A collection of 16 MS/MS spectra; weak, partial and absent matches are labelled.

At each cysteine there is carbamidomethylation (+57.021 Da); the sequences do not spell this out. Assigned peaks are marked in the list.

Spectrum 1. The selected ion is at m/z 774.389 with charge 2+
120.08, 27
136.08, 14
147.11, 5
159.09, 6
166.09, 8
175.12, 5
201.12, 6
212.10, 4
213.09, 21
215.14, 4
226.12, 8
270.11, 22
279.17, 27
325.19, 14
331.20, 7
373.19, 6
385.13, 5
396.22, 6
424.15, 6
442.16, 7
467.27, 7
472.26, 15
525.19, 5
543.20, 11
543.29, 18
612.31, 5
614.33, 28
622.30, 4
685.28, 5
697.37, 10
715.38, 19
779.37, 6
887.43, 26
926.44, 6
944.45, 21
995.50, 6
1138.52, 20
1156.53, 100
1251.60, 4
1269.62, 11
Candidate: unidentified

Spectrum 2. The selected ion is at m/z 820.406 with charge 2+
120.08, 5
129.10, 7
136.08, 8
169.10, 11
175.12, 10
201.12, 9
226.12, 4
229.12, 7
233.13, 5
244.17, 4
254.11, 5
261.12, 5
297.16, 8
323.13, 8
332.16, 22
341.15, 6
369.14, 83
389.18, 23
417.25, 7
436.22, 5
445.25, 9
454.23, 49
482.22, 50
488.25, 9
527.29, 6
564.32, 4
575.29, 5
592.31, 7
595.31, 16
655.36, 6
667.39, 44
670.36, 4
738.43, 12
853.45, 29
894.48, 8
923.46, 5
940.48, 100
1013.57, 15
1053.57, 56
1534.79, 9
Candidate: unidentified

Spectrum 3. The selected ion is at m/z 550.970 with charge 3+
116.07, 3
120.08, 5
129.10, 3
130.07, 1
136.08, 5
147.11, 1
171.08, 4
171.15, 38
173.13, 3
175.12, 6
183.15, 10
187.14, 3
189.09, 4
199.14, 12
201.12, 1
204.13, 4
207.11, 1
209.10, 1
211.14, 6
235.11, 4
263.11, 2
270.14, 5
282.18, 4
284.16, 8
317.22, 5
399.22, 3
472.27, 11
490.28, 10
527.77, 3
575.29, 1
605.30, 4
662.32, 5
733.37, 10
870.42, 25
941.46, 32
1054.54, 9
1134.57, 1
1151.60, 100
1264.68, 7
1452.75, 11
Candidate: no reliable match

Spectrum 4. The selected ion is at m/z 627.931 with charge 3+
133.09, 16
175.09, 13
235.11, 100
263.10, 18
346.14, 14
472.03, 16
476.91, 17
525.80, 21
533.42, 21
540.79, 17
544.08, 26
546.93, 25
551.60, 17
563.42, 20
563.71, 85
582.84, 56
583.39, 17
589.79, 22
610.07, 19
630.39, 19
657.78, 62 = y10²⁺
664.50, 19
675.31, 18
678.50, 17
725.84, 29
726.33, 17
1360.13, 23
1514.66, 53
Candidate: M(+15.99)AAFMRDSCFTCNVR (0.20); else MAAFM(+15.99)RDSCFTCNVR (0.15)

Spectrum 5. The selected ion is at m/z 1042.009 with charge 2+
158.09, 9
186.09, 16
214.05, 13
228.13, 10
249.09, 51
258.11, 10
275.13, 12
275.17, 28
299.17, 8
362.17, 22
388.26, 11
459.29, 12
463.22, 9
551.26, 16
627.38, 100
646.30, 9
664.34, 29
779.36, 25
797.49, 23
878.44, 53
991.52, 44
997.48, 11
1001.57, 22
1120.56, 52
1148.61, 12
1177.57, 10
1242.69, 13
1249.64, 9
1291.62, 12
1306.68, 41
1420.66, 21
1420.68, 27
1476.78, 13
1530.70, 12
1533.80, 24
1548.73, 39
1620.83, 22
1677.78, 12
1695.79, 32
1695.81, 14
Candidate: unassigned

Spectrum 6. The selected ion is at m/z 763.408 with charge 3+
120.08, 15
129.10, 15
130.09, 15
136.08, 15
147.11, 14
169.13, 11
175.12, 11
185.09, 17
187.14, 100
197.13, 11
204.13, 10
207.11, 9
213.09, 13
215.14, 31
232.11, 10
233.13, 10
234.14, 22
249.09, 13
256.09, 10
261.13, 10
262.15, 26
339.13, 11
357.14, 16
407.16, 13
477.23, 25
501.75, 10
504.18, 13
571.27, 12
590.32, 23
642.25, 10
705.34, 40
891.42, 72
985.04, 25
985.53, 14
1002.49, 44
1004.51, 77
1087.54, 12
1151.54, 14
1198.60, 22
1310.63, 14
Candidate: not identified

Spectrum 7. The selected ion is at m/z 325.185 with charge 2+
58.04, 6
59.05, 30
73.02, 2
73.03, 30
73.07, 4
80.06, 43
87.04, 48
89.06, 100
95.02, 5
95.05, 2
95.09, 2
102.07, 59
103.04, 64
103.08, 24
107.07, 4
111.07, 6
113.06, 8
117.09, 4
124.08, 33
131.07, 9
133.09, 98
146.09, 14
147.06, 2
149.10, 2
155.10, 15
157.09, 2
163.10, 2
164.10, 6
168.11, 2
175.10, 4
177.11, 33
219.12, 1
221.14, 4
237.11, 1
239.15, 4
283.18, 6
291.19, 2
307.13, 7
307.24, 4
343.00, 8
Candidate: unidentified

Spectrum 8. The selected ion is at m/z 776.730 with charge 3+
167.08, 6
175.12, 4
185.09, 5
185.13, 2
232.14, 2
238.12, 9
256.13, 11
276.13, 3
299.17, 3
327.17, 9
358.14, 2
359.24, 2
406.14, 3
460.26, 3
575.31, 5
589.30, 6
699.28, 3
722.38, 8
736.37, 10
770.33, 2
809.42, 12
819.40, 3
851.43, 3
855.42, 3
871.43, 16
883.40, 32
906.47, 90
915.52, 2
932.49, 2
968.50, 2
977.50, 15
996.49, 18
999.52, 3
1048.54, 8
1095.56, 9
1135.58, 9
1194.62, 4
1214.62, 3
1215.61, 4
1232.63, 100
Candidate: none found

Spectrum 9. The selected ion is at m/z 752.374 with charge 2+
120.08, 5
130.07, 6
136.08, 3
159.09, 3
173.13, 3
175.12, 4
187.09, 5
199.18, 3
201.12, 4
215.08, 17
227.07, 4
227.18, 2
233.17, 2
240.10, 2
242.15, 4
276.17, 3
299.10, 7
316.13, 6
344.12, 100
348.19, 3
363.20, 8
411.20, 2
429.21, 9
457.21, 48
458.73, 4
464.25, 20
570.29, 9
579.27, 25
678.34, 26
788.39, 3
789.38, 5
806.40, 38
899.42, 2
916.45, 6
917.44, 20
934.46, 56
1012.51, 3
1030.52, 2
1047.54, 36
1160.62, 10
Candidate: unidentified

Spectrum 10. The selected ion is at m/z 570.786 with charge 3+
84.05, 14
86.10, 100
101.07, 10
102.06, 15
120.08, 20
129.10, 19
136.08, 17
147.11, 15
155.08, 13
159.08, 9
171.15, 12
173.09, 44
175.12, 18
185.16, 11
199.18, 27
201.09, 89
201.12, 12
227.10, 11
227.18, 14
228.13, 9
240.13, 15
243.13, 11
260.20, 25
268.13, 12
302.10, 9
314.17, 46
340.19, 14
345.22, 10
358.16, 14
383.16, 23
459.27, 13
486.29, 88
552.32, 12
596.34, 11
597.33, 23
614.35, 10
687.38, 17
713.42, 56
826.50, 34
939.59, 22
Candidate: not identified

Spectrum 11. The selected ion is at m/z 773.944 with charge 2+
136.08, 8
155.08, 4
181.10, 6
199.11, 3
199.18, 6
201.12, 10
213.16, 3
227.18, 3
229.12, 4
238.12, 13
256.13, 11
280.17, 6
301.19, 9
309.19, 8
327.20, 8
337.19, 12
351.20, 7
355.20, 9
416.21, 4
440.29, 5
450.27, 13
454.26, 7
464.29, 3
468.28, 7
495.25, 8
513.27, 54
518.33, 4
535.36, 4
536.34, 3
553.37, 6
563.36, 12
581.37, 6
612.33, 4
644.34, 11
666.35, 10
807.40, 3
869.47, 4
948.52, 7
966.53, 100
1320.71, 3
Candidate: no peptide assigned

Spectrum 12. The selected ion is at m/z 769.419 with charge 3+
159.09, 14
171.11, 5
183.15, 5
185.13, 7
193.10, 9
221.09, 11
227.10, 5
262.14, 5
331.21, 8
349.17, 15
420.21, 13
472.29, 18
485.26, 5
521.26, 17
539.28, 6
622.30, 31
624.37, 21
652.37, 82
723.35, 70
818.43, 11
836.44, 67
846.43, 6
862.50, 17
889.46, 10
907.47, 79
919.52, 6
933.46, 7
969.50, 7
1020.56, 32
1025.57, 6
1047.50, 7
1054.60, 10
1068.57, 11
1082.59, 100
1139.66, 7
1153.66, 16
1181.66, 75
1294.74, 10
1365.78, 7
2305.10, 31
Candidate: none found

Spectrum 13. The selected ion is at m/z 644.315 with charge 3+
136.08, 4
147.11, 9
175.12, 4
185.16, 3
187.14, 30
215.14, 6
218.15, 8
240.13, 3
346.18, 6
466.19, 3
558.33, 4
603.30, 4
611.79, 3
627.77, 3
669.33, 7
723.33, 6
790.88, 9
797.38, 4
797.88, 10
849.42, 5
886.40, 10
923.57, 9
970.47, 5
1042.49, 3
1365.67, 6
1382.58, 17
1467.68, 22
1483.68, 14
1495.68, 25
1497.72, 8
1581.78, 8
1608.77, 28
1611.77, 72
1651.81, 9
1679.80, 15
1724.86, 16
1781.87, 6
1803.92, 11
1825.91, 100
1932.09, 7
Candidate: no peptide assigned

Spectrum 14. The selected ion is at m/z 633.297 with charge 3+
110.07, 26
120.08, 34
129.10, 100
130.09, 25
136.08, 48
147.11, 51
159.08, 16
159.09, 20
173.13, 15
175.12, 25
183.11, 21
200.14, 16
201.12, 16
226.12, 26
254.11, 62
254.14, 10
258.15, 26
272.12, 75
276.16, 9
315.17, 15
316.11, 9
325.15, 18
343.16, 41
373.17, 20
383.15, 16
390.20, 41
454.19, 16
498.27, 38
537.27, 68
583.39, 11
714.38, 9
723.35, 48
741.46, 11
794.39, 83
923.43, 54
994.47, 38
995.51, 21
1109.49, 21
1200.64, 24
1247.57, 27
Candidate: none found

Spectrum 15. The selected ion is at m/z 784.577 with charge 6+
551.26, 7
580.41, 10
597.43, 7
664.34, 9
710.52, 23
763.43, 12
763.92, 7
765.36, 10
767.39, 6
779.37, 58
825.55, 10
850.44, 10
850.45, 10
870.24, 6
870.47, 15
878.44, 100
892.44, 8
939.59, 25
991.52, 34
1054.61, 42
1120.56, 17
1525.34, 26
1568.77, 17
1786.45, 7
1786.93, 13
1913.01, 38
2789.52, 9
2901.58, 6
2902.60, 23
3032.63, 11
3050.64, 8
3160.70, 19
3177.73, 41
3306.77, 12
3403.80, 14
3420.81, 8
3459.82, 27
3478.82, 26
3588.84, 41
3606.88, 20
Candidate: none found

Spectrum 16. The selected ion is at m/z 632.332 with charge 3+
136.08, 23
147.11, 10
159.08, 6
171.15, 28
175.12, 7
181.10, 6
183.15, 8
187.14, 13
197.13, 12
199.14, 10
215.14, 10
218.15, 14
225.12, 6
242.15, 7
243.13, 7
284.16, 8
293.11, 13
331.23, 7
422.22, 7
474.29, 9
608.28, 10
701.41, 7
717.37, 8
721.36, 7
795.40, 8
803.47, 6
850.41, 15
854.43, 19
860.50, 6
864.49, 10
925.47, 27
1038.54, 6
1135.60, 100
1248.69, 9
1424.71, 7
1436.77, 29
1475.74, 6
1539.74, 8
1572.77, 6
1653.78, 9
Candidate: unknown

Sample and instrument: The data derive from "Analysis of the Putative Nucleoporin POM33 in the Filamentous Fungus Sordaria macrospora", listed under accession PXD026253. Species: Sordaria macrospora. The study asks which proteins interact with the putative nucleoporin POM33 in Sordaria macrospora, and whether it anchors the STRIPAK complex. TagRFP-T pulldowns from a POM33-TagRFP-T complemented deletion strain were compared with a free TagRFP-T control strain, with three biological replicates in two independent experiments, followed by label-free quantification. Peptides were generated by digestion with trypsin. Spectrometer: Q Exactive HF. The software merged each recognised isotope cluster into one peak at charge 1.